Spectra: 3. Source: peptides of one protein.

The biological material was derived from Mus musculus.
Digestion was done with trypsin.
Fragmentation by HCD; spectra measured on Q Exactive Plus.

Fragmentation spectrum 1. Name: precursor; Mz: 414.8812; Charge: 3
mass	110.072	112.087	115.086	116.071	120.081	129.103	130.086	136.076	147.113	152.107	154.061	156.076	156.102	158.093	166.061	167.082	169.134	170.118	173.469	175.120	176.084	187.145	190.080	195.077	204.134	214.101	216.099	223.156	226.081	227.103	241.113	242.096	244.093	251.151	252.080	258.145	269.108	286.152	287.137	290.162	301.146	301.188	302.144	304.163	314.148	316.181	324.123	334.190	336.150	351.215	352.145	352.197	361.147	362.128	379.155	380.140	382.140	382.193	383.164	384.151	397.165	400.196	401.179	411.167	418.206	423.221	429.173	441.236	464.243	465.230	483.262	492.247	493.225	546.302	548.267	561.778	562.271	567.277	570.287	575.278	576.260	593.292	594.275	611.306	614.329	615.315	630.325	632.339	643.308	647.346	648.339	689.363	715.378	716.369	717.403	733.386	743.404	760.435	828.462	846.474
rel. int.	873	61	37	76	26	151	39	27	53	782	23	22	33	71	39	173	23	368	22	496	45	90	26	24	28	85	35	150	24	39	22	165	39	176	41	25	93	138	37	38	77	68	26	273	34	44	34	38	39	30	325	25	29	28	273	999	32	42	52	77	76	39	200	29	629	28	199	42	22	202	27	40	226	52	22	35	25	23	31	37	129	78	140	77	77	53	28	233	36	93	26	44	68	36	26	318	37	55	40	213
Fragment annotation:
- 110.07: Imm-H
- 112.09: Imm-R-NH3
- 158.09: y1-NH3
- 175.12: y1
- 190.08: b3-H2O²⁺
- 216.10: internal NE-CO
- 223.16: internal HL-CO
- 226.08: internal NE-H2O
- 241.11: internal MH-CO
- 242.10: b2-H2O
- 244.09: internal NE
- 251.15: internal HL
- 269.11: internal MH
- 286.15: y2-H2O
- 287.14: y2-NH3
- 304.16: y2
- 334.19: internal HLT-H2O
- 352.20: internal HLT
- 379.16: b3-H2O
- 380.14: b3-NH3
- 382.19: internal MHL
- 397.17: b3
- 400.20: y3-H2O
- 401.18: y3-NH3
- 418.21: y3
- 483.26: y7-H2O²⁺
- 493.23: b4-NH3
- 593.29: b5-H2O
- 594.28: b5-NH3
- 611.31: b5
- 614.33: y4-H2O
- 615.32: y4-NH3
- 632.34: y4
- 715.38: y5-H2O
- 733.39: y5
- 828.46: y6-H2O
- 846.47: y6
Plausible peptides:
1) QMHLTK[hydroxyisobutyryl]NER [fairly high, 90%]

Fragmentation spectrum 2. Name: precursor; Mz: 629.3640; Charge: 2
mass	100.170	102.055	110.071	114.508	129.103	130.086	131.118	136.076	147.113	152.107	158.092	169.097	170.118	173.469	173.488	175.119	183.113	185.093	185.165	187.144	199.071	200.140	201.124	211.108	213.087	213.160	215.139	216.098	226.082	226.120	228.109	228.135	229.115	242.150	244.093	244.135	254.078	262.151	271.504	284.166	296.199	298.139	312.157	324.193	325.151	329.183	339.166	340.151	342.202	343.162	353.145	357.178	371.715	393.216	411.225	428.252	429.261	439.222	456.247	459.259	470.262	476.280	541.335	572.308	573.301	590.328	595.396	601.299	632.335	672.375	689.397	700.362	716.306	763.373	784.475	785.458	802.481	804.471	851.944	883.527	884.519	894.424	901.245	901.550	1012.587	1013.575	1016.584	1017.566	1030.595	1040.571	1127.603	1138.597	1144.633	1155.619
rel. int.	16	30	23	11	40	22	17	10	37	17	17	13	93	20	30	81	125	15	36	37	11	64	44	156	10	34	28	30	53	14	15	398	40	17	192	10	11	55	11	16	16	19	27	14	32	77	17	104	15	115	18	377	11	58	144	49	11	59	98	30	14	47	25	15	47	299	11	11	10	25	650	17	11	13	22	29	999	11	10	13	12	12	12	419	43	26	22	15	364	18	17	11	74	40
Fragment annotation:
- 102.06: Imm-E
- 158.09: y1-NH3
- 175.12: y1
- 185.17: internal VI-CO
- 200.14: a2
- 211.11: b2-NH3
- 213.16: internal VI
- 216.10: internal NE-CO
- 226.08: internal NE-H2O
- 228.14: b2
- 244.09: internal NE
- 262.15: y2
- 324.19: internal EVI-H2O
- 325.15: internal NEV-H2O
- 329.18: a3
- 339.17: b3-H2O
- 340.15: b3-NH3
- 342.20: internal EVI
- 343.16: internal NEV
- 357.18: b3
- 428.25: a4
- 439.22: b4-NH3
- 456.25: b4
- 459.26: y3-NH3
- 476.28: y3
- 541.34: internal IVNK[hydroxyisobutyryl]
- 573.30: y4-NH3
- 590.33: y4
- 672.38: y5-NH3
- 689.40: y5
- 784.48: y6-H2O
- 785.46: y6-NH3
- 802.48: y6
- 884.52: y7-NH3
- 901.55: y7
- 1012.59: y8-H2O
- 1013.58: y8-NH3
- 1030.60: y8
- 1127.60: y9-NH3
- 1144.63: y9
Plausible peptides:
1) LNEVIVNK[hydroxyisobutyryl]SR [fairly high, 90%]

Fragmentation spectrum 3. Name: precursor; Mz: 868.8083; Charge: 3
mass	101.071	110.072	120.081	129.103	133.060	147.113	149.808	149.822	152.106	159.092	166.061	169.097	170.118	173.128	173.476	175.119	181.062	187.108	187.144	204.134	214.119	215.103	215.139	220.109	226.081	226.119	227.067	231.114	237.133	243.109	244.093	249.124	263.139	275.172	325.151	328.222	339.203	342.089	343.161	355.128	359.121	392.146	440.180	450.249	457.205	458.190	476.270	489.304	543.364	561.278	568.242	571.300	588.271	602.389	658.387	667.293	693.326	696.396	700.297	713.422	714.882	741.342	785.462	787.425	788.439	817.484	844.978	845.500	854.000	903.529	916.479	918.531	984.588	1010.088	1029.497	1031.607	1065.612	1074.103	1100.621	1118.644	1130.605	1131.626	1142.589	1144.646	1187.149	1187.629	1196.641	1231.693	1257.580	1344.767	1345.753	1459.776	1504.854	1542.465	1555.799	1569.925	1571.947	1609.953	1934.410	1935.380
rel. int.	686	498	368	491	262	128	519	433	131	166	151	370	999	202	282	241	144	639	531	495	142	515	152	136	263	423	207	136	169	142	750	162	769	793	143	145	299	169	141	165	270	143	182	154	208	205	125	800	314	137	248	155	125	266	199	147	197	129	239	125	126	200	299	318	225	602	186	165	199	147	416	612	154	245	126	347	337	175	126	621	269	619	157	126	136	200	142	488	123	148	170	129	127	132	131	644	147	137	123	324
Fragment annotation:
- 101.07: Imm-Q
- 110.07: Imm-H
- 129.10: y1-H2O
- 147.11: y1
- 187.11: a2
- 204.13: y2
- 215.10: b2
- 275.17: y3
- 325.15: b3-H2O
- 339.20: internal PQL
- 343.16: b3
- 359.12: internal DQD
- 440.18: b4-H2O
- 450.25: internal NVVH
- 457.21: internal DQNV
- 458.19: b4
- 489.30: y4
- 568.24: b5-H2O
- 602.39: y5
- 700.30: b6
- 713.42: y6-NH3
- 785.46: y14²⁺
- 817.48: y7
- 844.98: y15-H2O²⁺
- 854.00: y15²⁺
- 903.53: y16²⁺
- 918.53: y8
- 1010.09: y18²⁺
- 1031.61: y9
- 1065.61: y19-NH3²⁺
- 1074.10: y19²⁺
- 1100.62: y10-H2O
- 1118.64: y10
- 1131.63: y20²⁺
- 1187.15: y21-NH3²⁺
- 1555.80: b14-H2O
- 1569.93: y14
Plausible peptides:
1) VDQDQNVVHPQLLSLTSQLK[hydroxyisobutyryl]AGK [fairly high, 90%]

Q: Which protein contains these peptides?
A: Solute carrier family 12 member 5 (Slc12a5, Q91V14).

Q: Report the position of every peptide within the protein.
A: VDQDQNVVHPQLLSLTSQLKAGK (703-725), QMHLTKNER (941-949), LNEVIVNKSR (1078-1087).

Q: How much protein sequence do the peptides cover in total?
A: 4% (42 of 1138 residues).